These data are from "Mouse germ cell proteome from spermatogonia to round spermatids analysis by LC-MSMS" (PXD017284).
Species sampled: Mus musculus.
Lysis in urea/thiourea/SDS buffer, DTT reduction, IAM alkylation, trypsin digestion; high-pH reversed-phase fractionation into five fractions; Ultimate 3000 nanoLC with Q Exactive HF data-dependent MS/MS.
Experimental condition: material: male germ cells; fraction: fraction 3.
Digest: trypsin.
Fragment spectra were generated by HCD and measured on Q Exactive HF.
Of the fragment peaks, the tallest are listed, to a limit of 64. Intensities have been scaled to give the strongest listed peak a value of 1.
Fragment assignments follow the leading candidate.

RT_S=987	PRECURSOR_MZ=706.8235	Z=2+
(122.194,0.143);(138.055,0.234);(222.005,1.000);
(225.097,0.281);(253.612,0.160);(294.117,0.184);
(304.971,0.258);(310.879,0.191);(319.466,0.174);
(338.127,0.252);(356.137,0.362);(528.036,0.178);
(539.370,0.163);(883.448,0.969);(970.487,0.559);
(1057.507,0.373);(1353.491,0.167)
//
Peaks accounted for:
- 883.45: y8+
- 970.49: y9+ +S
- 1057.51: y10+ +S
- 356.14: b3+ +SMH
- 338.13: b3-H2O+
- 225.10: int(HS)
Top hit: SMHSSPGFAAHQR
Estimated confidence: highly likely, 90%
PTMs: none | Molecular formula: C59H89N21O18S | Calculated mass: 1411.6415 Da | Error: -6.4 ppm | Bonds covered: 3 of 12 | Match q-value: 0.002 | From protein: Protein NPAT (Npat, Q8BMA5) | Protein positions: 98-110 | Observed mass: 1411.632 Da